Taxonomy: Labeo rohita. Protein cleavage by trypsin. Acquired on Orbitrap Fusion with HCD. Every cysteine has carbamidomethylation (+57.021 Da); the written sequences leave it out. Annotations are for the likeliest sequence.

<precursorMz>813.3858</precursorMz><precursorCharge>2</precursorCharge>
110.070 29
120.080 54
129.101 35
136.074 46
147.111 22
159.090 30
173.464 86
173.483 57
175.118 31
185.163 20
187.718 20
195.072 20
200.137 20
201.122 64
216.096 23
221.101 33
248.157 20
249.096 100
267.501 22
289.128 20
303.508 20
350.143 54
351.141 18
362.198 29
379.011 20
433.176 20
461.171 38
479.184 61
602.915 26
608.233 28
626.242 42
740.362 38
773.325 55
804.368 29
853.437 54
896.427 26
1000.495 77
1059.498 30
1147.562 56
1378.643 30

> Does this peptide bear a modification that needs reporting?
The answer is yes: cyclisation to pyroglutamate on the N-terminus.

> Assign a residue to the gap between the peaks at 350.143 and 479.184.
Between the peaks lies a gap of 129.041, matching glutamate (E), for which the residue mass is 129.043.

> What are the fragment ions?
249.096 is b2; 1000.495 is y8; 479.184 is b4; 1147.562 is y9; 773.325 is b6; 853.437 is y7; 120.080 is immonium F; 350.143 is b3; 136.074 is immonium Y; 626.242 is b5; 461.171 is b4-H2O; 740.362 is y6; 129.101 is y1-H2O; 221.101 is a2; 804.368 is precursor-H2O²⁺; 110.070 is immonium H; 362.198 is y3; 608.233 is b5-H2O; 216.096 is int NT; 147.111 is y1; 248.157 is y2

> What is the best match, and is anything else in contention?
1. [Gln->pyro-Glu]-QHTEFFLNTYNTK 99%

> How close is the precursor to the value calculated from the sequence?
From the calculated m/z, 813.3834, an error of +3.0 ppm follows.

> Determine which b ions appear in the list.
b2, b3, b4, b5 and b6.